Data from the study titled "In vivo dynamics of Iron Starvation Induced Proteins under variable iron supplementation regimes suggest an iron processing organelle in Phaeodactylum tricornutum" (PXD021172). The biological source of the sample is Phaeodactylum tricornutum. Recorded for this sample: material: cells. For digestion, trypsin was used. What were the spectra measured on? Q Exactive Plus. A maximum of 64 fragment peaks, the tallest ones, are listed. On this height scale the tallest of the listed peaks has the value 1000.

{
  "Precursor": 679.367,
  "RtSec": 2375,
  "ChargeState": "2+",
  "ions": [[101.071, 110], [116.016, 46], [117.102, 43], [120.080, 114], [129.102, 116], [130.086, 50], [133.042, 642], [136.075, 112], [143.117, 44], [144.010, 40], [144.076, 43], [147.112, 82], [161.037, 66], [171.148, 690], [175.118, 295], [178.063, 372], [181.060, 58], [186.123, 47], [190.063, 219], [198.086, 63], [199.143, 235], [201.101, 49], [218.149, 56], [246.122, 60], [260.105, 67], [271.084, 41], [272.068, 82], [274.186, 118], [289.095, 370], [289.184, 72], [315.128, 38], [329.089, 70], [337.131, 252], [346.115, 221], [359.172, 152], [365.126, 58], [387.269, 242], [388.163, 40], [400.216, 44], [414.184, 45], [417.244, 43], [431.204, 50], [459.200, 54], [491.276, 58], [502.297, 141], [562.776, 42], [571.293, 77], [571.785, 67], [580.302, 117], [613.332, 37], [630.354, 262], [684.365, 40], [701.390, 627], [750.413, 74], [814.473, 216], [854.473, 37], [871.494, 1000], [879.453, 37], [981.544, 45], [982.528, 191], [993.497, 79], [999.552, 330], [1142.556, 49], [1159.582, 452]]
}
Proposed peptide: VVC[Carbamidomethyl]QGLAQDIVR (confidence 0.99)
Chemical formula: C57H100N18O18S
Monoisotopic mass: 1356.7184 Da
Intensity explained: 71%
Bond coverage: 10 of 11
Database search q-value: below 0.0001
From protein: Uncharacterized protein (PHATRDRAFT_12762, B7G0P4)
Species: Phaeodactylum tricornutum
Observed mass: 1356.719 Da
Order not fixed by the main ion series: none
Interpreted peaks:
y1 175.118
y2 274.186
y3 387.269
y4 502.297
y5 630.354
y6 701.390
y7 814.473
y8 871.494
y9 999.552
y10 1159.582
b2 199.143
b3 359.172
y5-NH3 613.332
y6-NH3 684.365
y8-NH3 854.473
y9-H2O 981.544
y9-NH3 982.528
y9-H2O^2+ 491.276
y10-NH3 1142.556
y10-H2O^2+ 571.293
y10-NH3^2+ 571.785
a2 171.148
int VC[Carbamidomethyl] 260.105
int C[Carbamidomethyl]Q 289.095
int AQD 315.128
int C[Carbamidomethyl]QG 346.115
int VC[Carbamidomethyl]Q 388.163
int C[Carbamidomethyl]QGL 459.200
imm Q 101.071
imm C(cam) 133.042